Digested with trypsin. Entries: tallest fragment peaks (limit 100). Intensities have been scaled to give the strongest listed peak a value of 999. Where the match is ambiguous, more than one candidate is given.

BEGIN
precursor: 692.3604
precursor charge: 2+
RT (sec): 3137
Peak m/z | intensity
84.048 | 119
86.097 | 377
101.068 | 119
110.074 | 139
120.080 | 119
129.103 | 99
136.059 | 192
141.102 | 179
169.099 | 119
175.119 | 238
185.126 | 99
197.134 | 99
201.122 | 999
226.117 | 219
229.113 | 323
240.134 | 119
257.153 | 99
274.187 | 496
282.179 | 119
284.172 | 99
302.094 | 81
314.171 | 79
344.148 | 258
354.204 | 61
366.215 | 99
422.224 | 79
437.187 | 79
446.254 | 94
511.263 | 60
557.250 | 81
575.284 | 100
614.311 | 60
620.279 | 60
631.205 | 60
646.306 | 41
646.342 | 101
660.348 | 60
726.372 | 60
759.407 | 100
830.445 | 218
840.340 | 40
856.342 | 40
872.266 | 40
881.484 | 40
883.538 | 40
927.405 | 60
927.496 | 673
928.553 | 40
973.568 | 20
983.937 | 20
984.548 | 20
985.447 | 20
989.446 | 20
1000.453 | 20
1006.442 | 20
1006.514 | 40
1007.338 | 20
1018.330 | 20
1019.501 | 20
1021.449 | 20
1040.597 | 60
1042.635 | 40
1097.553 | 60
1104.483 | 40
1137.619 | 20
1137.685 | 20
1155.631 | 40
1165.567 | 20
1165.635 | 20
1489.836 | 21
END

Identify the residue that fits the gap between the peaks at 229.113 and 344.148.
The residue mass of aspartate (D) is 115.027, which matches the gap of 115.035.

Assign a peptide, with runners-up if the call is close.
DIDLPALAEGDVR [0.99]

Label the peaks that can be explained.
86.097 = immonium L/I | 141.102 = int. PA-28 | 169.099 = int. PA | 175.119 = y1 | 201.122 = a2 | 229.113 = b2 | 257.153 = y2-17 | 274.187 = y2 | 282.179 = int. LPA | 314.171 = int. LAE | 344.148 = b3 | 446.254 = y4 | 557.250 = y5-18 | 575.284 = y5 | 646.306 = y6 | 759.407 = y7 | 830.445 = y8 | 927.496 = y9 | 1040.597 = y10 | 1137.619 = y11-18 | 1155.631 = y11